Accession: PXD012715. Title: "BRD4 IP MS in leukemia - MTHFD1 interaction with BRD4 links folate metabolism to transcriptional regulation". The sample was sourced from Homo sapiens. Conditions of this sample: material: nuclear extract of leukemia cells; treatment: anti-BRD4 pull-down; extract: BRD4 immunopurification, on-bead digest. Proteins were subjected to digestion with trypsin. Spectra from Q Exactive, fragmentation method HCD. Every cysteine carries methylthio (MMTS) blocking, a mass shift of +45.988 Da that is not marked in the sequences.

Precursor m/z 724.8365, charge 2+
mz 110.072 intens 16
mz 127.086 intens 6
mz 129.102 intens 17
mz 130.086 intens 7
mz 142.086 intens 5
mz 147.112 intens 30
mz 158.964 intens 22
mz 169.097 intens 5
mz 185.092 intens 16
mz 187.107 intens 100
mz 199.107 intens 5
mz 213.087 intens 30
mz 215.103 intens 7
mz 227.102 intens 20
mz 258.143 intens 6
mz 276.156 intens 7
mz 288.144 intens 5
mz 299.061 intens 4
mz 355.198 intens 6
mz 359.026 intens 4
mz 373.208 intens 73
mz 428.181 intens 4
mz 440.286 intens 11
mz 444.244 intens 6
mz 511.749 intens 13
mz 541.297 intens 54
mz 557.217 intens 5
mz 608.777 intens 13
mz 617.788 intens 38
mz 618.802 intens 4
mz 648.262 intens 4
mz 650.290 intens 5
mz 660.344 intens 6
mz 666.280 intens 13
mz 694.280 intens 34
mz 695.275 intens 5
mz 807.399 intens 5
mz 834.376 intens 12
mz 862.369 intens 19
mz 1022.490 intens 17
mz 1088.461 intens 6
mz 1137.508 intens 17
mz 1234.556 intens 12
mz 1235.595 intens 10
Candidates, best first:
- DVPDSQQ(deam)HPAPEK (high, 95%)
Molecular formula: C61H93N17O24
Calculated monoisotopic mass: 1447.6579 Da
Explained intensity: 81%
Cleavages seen: 9 of 12
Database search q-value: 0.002
Source protein: Bromodomain-containing protein 4 (BRD4, O60885)
Location: 334-346
Taxon: Homo sapiens
Precursor neutral mass: 1447.658 Da
Assignments:
mz 110.072 intens 16 immonium H
mz 127.086 intens 6 unknown
mz 129.102 intens 17 y1-H2O
mz 130.086 intens 7 y1-NH3
mz 142.086 intens 5 unknown
mz 147.112 intens 30 y1
mz 158.964 intens 22 unknown
mz 169.097 intens 5 internal PA
mz 185.092 intens 16 internal PD-CO
mz 187.107 intens 100 a2
mz 199.107 intens 5 internal PE-CO
mz 213.087 intens 30 internal PD
mz 215.103 intens 7 b2
mz 227.102 intens 20 internal PE
mz 258.143 intens 6 y2-H2O
mz 276.156 intens 7 y2
mz 288.144 intens 5 unknown
mz 299.061 intens 4 unknown
mz 355.198 intens 6 y3-H2O
mz 359.026 intens 4 unknown
mz 373.208 intens 73 y3
mz 428.181 intens 4 internal PDSQ
mz 440.286 intens 11 unknown
mz 444.244 intens 6 y4
mz 511.749 intens 13 y9++
mz 541.297 intens 54 y5
mz 557.217 intens 5 internal PDSQQ(deam)
mz 608.777 intens 13 y11-H2O++
mz 617.788 intens 38 y11++
mz 618.802 intens 4 unknown
mz 648.262 intens 4 unknown
mz 650.290 intens 5 unknown
mz 660.344 intens 6 y6-H2O
mz 666.280 intens 13 unknown
mz 694.280 intens 34 internal PDSQQ(deam)H
mz 695.275 intens 5 unknown
mz 807.399 intens 5 y7
mz 834.376 intens 12 unknown
mz 862.369 intens 19 unknown
mz 1022.490 intens 17 y9
mz 1088.461 intens 6 unknown
mz 1137.508 intens 17 y10
mz 1234.556 intens 12 y11
mz 1235.595 intens 10 unknown